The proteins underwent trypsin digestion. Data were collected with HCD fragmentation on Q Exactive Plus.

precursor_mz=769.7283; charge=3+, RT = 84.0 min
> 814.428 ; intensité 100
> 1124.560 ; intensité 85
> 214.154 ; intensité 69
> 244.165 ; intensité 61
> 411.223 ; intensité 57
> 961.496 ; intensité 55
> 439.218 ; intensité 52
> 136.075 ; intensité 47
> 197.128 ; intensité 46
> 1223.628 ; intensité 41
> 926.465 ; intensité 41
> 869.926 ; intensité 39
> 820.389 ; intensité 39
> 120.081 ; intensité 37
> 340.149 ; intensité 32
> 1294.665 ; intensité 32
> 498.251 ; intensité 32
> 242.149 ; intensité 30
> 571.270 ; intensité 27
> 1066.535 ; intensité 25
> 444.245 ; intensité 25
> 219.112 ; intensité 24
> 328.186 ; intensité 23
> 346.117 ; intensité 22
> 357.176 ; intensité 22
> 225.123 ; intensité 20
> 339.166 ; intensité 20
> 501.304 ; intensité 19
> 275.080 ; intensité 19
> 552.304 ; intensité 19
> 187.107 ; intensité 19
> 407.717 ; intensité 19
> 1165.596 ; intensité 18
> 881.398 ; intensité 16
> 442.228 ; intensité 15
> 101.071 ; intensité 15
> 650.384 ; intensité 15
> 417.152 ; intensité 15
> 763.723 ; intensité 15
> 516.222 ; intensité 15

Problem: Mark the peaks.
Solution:
| m/z | ion |
|---|---|
| 101.071 | a1 |
| 120.081 | immonium F |
| 136.075 | immonium Y |
| 187.107 | y3 2+ |
| 214.154 | a2 |
| 225.123 | b2-NH3 |
| 242.149 | b2 |
| 244.165 | y2 |
| 275.080 | internal C[+57.0215]N |
| 328.186 | internal LDV |
| 339.166 | b3-H2O |
| 340.149 | b3-NH3 |
| 346.117 | internal C[+57.0215]NA |
| 357.176 | b3 |
| 407.717 | y7 2+ |
| 417.152 | internal C[+57.0215]NAA |
| 439.218 | b4-NH3 |
| 442.228 | internal PTDK |
| 501.304 | y4 |
| 552.304 | b5-NH3 |
| 571.270 | internal PTDKE |
| 650.384 | b6-H2O |
| 763.723 | p-H2O 3+ |
| 814.428 | y7 |
| 820.389 | y14 2+ |
| 869.926 | y15 2+ |
| 926.465 | y16 2+ |
| 961.496 | y8 |
| 1066.535 | b10-H2O |
| 1124.560 | y9 |
| 1165.596 | b11-H2O |
| 1223.628 | y10 |
| 1294.665 | y11 |

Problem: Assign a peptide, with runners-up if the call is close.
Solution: QLDVLVC[+57.0215]NAAVYFPTDKEPK
Confidence: 0.99

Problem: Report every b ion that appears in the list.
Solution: b2 and b3.

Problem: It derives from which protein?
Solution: NADPH-protochlorophyllide oxidoreductase (AXG93_3825s1070, A0A176W842), residues 167 to 186.